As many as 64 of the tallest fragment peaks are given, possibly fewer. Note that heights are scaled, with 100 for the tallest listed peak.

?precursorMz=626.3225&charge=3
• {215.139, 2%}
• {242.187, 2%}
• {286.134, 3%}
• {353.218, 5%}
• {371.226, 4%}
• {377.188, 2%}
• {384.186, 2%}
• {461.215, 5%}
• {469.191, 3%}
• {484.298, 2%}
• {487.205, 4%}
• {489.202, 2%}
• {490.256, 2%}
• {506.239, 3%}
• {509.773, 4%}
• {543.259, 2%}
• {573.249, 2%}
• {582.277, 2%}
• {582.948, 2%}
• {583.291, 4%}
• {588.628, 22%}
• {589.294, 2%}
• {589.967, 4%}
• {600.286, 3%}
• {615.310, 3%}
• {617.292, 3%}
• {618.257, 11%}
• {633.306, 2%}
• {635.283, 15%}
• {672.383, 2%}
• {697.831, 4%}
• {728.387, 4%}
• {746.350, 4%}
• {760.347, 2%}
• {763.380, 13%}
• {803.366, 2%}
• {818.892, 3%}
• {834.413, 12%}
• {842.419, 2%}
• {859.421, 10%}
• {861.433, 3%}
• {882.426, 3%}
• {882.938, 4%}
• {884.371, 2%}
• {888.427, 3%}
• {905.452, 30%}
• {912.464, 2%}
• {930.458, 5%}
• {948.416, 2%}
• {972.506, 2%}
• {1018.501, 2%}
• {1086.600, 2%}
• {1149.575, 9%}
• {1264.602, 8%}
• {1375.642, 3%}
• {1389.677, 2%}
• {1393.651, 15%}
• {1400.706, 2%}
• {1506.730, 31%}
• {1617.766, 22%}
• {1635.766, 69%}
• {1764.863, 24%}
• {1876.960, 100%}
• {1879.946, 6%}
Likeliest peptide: LKELEDMIAAKEEAMR
How sure: 0.99
Alternatives: nothing close
Modified residues: none
Calculated mass: 1875.9434 Da
Precursor error: +1.2 ppm
Explained intensity: 77%
Protein: Chemotaxis protein MotB (SAMN05444388_10823, A0A1M6PAU9)
Neutral mass: 1875.946 Da
Residues the ladder does not order: E13-R16
Matched peaks:
* 242.187 = b2
* 353.218 = b3-H2O
* 371.226 = b3
* 487.205 = int. ELED
* 489.202 = int. LEDM
* 506.239 = y4
* 509.773 = y9++
* 588.628 = y15+++
* 618.257 = y5-NH3
* 635.283 = y5
* 728.387 = b6
* 746.350 = y6-NH3
* 763.380 = y6
* 834.413 = y7
* 859.421 = b7
* 882.426 = y15++
* 888.427 = y8-NH3
* 905.452 = y8
* 972.506 = b8
* 1149.575 = y10
* 1264.602 = y11
* 1375.642 = y12-H2O
* 1393.651 = y12
* 1506.730 = y13
* 1617.766 = y14-H2O
* 1635.766 = y14
* 1876.960 = prec

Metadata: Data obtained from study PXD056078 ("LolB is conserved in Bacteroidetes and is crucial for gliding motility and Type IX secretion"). The sample originates from Flavobacterium johnsoniae. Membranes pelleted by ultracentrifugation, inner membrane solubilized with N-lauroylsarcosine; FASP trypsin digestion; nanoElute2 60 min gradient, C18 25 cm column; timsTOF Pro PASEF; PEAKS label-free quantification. The peptides result from digestion with trypsin. Acquired on timsTOF Pro.